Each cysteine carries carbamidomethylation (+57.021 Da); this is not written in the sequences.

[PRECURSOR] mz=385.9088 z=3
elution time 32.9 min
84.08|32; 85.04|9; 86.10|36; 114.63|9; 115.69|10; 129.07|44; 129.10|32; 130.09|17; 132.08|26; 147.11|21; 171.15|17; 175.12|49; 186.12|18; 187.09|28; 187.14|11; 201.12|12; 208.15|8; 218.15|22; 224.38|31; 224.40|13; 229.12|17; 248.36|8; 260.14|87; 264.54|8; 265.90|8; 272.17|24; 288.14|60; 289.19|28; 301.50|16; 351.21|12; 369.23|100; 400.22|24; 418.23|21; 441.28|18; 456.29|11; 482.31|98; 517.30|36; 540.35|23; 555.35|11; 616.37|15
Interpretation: GKALAVVVEAAK, probability 0.99
Calculated mass: 1154.7023 Da; Precursor mass error: +2.0 ppm; Share of listed intensity explained: 33%; Protein: Trigger factor (tig, A0ABY6I559); Location: 412-423; Precursor neutral mass: 1154.705 Da
Fragment annotation:
84.08|32 = immonium K-NH3; 85.04|9 = unassigned; 86.10|36 = immonium L/I; 114.63|9 = unassigned; 115.69|10 = unassigned; 129.07|44 = unassigned; 129.10|32 = y1-H2O; 130.09|17 = y1-NH3; 132.08|26 = unassigned; 147.11|21 = y1; 171.15|17 = unassigned; 175.12|49 = unassigned; 186.12|18 = b2; 187.09|28 = unassigned; 187.14|11 = unassigned; 201.12|12 = y2-NH3; 208.15|8 = unassigned; 218.15|22 = y2; 224.38|31 = unassigned; 224.40|13 = unassigned; 229.12|17 = unassigned; 248.36|8 = unassigned; 260.14|87 = unassigned; 264.54|8 = unassigned; 265.90|8 = unassigned; 272.17|24 = unassigned; 288.14|60 = unassigned; 289.19|28 = y3; 301.50|16 = unassigned; 351.21|12 = unassigned; 369.23|100 = unassigned; 400.22|24 = y4-H2O; 418.23|21 = y4; 441.28|18 = b5; 456.29|11 = unassigned; 482.31|98 = unassigned; 517.30|36 = y5; 540.35|23 = b6; 555.35|11 = unassigned; 616.37|15 = y6

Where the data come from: The sample derives from Streptomyces peucetius subsp. caesius. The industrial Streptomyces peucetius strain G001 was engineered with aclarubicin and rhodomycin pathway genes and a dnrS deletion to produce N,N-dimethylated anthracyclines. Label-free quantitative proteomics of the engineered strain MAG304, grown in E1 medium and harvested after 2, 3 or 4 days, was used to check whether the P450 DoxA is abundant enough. Digest: trypsin. These are HCD spectra acquired on Q Exactive HF.